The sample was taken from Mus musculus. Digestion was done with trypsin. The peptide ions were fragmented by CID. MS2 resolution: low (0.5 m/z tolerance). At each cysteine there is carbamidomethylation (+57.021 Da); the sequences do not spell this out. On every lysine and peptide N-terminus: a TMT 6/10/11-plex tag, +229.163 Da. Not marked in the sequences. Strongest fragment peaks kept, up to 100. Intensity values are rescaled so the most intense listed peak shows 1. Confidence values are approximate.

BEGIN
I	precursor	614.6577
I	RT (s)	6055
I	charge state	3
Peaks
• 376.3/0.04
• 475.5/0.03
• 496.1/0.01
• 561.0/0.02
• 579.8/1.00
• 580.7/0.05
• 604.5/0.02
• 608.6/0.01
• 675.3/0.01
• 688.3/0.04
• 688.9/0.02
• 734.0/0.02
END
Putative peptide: LMASDMIESCVK
Chance of being right: 60%
Observed mass: 1840.951 Da
Matched peaks:
y1 376.3
y2 475.5
b8++ 561.0
b11++ 734.0